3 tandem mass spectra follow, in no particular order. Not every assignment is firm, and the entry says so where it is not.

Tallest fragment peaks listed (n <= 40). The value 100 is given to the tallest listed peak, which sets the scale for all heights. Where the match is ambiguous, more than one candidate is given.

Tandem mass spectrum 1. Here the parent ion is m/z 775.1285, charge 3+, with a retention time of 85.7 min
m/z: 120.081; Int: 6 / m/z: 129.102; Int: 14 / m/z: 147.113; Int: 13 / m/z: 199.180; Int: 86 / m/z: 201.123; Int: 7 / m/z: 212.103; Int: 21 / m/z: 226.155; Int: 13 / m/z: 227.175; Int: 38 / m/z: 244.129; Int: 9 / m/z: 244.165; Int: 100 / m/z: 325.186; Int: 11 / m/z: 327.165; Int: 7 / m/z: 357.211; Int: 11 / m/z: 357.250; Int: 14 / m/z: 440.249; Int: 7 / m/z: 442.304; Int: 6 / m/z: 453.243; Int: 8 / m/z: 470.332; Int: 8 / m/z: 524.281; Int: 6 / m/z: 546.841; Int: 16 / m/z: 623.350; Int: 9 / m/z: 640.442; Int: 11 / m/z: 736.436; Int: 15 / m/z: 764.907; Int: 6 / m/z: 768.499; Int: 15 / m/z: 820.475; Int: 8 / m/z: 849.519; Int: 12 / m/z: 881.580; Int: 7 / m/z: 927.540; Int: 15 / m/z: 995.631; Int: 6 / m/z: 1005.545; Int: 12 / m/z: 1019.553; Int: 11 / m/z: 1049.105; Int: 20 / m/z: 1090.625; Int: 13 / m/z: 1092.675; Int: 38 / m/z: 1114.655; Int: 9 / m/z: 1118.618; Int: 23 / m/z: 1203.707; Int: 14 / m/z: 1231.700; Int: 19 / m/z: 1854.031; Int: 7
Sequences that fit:
* LLHGVTIASGGVLPN[Deamidated]INPVLLPK, 30%
* LLHGVTIASGGVLPNIN[Deamidated]PVLLPK, 20%
* GSVTLVVSVLLVTFLFQYLPK, 10%
* none of these, 40%
Measured neutral mass: 2322.364 Da
Annotated peaks for the first candidate:
m/z: 120.081; Int: 6 ? / m/z: 129.102; Int: 14 y1-H2O+ / m/z: 147.113; Int: 13 y1+ / m/z: 199.180; Int: 86 a2+ / m/z: 201.123; Int: 7 int(VT) / m/z: 212.103; Int: 21 int(NP) / m/z: 226.155; Int: 13 y2-H2O+ / m/z: 227.175; Int: 38 b2+ / m/z: 244.129; Int: 9 ? / m/z: 244.165; Int: 100 y2+ / m/z: 325.186; Int: 11 int(INP) / m/z: 327.165; Int: 7 ? / m/z: 357.211; Int: 11 ? / m/z: 357.250; Int: 14 y3+ / m/z: 440.249; Int: 7 ? / m/z: 442.304; Int: 6 ? / m/z: 453.243; Int: 8 ? / m/z: 470.332; Int: 8 y4+ / m/z: 524.281; Int: 6 ? / m/z: 546.841; Int: 16 ? / m/z: 623.350; Int: 9 ? / m/z: 640.442; Int: 11 ? / m/z: 736.436; Int: 15 ? / m/z: 764.907; Int: 6 ? / m/z: 768.499; Int: 15 ? / m/z: 820.475; Int: 8 ? / m/z: 849.519; Int: 12 ? / m/z: 881.580; Int: 7 ? / m/z: 927.540; Int: 15 ? / m/z: 995.631; Int: 6 ? / m/z: 1005.545; Int: 12 ? / m/z: 1019.553; Int: 11 ? / m/z: 1049.105; Int: 20 y21++ / m/z: 1090.625; Int: 13 ? / m/z: 1092.675; Int: 38 ? / m/z: 1114.655; Int: 9 ? / m/z: 1118.618; Int: 23 ? / m/z: 1203.707; Int: 14 ? / m/z: 1231.700; Int: 19 ? / m/z: 1854.031; Int: 7 b19+

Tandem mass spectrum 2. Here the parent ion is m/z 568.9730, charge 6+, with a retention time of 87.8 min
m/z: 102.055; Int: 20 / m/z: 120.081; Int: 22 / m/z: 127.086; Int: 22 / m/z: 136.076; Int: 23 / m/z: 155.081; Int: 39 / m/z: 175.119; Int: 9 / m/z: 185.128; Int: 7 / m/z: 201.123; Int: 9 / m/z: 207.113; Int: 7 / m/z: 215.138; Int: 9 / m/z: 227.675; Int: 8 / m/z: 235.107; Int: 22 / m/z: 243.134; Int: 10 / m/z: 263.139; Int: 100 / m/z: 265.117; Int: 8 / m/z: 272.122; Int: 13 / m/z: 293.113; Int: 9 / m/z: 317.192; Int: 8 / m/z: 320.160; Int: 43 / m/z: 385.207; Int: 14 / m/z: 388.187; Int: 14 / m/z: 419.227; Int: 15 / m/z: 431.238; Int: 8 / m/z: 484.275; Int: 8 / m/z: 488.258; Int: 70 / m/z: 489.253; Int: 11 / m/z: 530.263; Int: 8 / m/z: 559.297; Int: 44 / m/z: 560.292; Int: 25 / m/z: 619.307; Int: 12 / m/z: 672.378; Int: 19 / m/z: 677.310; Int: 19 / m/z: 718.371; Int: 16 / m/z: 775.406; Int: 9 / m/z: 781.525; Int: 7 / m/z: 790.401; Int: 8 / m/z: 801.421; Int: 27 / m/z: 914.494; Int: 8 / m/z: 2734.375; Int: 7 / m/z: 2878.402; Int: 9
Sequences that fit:
* YAERVGAGAPVYLAAVMEYLAAEVLELAGNAAR, 90%
Mods: none
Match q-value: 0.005
Measured neutral mass: 3407.794 Da
Annotated peaks:
m/z: 102.055; Int: 20 E immonium / m/z: 120.081; Int: 22 ? / m/z: 127.086; Int: 22 ? / m/z: 136.076; Int: 23 Y immonium / m/z: 155.081; Int: 39 ? / m/z: 175.119; Int: 9 y1+ / m/z: 185.128; Int: 7 ? / m/z: 201.123; Int: 9 ? / m/z: 207.113; Int: 7 a2+ / m/z: 215.138; Int: 9 ? / m/z: 227.675; Int: 8 ? / m/z: 235.107; Int: 22 b2+ / m/z: 243.134; Int: 10 ? / m/z: 263.139; Int: 100 ? / m/z: 265.117; Int: 8 ? / m/z: 272.122; Int: 13 int(AAE) / m/z: 293.113; Int: 9 ? / m/z: 317.192; Int: 8 y3+ / m/z: 320.160; Int: 43 ? / m/z: 385.207; Int: 14 int(LAAE) / m/z: 388.187; Int: 14 ? / m/z: 419.227; Int: 15 int(YLAA) / m/z: 431.238; Int: 8 y4+ / m/z: 484.275; Int: 8 ? / m/z: 488.258; Int: 70 y5+ / m/z: 489.253; Int: 11 ? / m/z: 530.263; Int: 8 ? / m/z: 559.297; Int: 44 y6+ / m/z: 560.292; Int: 25 ? / m/z: 619.307; Int: 12 ? / m/z: 672.378; Int: 19 y7+ / m/z: 677.310; Int: 19 ? / m/z: 718.371; Int: 16 ? / m/z: 775.406; Int: 9 ? / m/z: 781.525; Int: 7 ? / m/z: 790.401; Int: 8 ? / m/z: 801.421; Int: 27 y8+ / m/z: 914.494; Int: 8 ? / m/z: 2734.375; Int: 7 ? / m/z: 2878.402; Int: 9 ?

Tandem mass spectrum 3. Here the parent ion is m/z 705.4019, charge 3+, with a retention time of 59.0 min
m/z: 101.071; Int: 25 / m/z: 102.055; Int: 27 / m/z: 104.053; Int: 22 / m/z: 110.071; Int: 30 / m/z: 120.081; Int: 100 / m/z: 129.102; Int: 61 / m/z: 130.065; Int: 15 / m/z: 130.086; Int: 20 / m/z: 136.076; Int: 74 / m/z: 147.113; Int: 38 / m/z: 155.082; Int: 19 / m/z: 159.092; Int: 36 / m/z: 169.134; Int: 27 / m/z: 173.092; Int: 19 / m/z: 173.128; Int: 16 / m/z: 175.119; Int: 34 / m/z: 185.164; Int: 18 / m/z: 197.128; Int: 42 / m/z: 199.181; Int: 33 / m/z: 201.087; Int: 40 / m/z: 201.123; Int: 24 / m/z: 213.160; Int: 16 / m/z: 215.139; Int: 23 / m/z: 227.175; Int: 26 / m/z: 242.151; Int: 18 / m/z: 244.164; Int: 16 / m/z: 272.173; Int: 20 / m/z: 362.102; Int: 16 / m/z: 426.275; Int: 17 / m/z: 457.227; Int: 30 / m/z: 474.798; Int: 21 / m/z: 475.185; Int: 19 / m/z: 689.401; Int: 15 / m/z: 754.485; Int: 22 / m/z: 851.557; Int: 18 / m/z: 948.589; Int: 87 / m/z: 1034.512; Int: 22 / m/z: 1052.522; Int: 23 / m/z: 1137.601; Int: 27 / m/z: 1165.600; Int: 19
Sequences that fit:
* GAAALARLKVFEGIPPPYDK via the M+1 peak, 25%
* LVQPTVASSLRASSNRQTAK, 10%
* none of these, 65%
The fragments do not clearly separate these candidates.
Measured neutral mass: 2113.184 Da (M+1 peak)
Annotated peaks for the first candidate:
m/z: 101.071; Int: 25 a2+ / m/z: 102.055; Int: 27 E immonium / m/z: 104.053; Int: 22 ? / m/z: 110.071; Int: 30 ? / m/z: 120.081; Int: 100 F immonium / m/z: 129.102; Int: 61 y1-H2O+ / m/z: 130.065; Int: 15 ? / m/z: 130.086; Int: 20 y1-NH3+ / m/z: 136.076; Int: 74 Y immonium / m/z: 147.113; Int: 38 y1+ / m/z: 155.082; Int: 19 ? / m/z: 159.092; Int: 36 ? / m/z: 169.134; Int: 27 ? / m/z: 173.092; Int: 19 ? / m/z: 173.128; Int: 16 ? / m/z: 175.119; Int: 34 ? / m/z: 185.164; Int: 18 ? / m/z: 197.128; Int: 42 ? / m/z: 199.181; Int: 33 ? / m/z: 201.087; Int: 40 ? / m/z: 201.123; Int: 24 ? / m/z: 213.160; Int: 16 ? / m/z: 215.139; Int: 23 ? / m/z: 227.175; Int: 26 ? / m/z: 242.151; Int: 18 ? / m/z: 244.164; Int: 16 ? / m/z: 272.173; Int: 20 ? / m/z: 362.102; Int: 16 ? / m/z: 426.275; Int: 17 ? / m/z: 457.227; Int: 30 ? / m/z: 474.798; Int: 21 ? / m/z: 475.185; Int: 19 ? / m/z: 689.401; Int: 15 ? / m/z: 754.485; Int: 22 ? / m/z: 851.557; Int: 18 ? / m/z: 948.589; Int: 87 ? / m/z: 1034.512; Int: 22 ? / m/z: 1052.522; Int: 23 ? / m/z: 1137.601; Int: 27 ? / m/z: 1165.600; Int: 19 ?

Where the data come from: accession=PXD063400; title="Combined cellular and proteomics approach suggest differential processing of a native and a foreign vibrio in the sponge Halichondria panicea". The sample: organism: Halichondria panicea; material: dissociated sponge cells. Enzyme: trypsin. Instrument and fragmentation method: Q Exactive Plus, HCD.